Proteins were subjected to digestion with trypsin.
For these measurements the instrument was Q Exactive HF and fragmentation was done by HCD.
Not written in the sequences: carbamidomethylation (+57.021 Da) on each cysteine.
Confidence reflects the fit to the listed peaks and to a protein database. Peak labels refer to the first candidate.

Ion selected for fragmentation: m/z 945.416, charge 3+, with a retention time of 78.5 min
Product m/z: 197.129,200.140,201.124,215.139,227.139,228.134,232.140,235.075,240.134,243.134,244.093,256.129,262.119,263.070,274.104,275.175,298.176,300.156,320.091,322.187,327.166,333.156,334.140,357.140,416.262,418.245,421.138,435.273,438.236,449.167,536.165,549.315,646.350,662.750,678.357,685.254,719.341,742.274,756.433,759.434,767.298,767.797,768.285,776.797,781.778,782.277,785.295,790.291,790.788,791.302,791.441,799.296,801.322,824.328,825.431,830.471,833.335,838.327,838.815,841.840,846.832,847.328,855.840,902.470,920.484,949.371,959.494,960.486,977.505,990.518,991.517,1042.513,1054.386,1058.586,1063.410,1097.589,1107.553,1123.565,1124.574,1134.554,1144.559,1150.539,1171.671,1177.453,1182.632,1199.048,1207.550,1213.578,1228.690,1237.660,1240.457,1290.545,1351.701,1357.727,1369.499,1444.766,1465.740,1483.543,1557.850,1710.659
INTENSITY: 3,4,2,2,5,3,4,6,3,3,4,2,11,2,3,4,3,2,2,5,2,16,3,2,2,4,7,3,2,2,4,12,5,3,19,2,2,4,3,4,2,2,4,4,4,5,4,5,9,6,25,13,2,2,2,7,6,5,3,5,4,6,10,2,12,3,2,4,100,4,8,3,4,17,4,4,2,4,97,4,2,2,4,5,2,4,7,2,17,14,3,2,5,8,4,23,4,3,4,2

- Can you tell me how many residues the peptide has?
  Residue count: 24.

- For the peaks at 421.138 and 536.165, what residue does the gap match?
  Taking the difference yields 115.027, in agreement with asparagine (N) with deamidation, residue mass 115.027.

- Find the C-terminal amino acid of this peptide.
  Arginine, R.

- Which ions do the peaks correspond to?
  NL-CO internal (200.140), EL-CO internal (215.139), NL internal (228.134), N(deam)M(ox)-CO internal (235.075), EL internal (243.134), EN internal (244.093), N(deam)M(ox) internal (263.070), b3 (274.104), GEL internal (300.156), GN(deam)M(ox) internal (320.091), y2 (322.187), FGE internal (334.140), b4-CH4SO (357.140), y3-NH3 (418.245), b4 (421.138), y3 (435.273), b5 (536.165), y4 (549.315), y5 (678.357), b12++ (685.254), b13++ (742.274), b14-H2O++ (790.291), b14-NH3++ (790.788), y6 (791.441), b14++ (799.296), b15-H2O++ (846.832), b15-NH3++ (847.328), b15++ (855.840), y7-H2O (902.470), y7 (920.484), b17-NH3++ (949.371), y8-H2O (959.494), y8-NH3 (960.486), y8 (977.505), b9 (1054.386), y9-NH3 (1107.553), y9 (1124.574), y20-NH3++ (1199.048), y20++ (1207.550), y10 (1237.660), b11 (1240.457), y11 (1351.701), b12 (1369.499), y12 (1465.740), b13 (1483.543), b15 (1710.659)

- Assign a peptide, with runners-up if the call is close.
  TGN(deam)M(ox)N(deam)FSHFGEENNLFGELENLFR (prob. 95%)

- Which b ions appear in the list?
  b3, b4, b5, b9, b11, b12, b13, b14 and b15.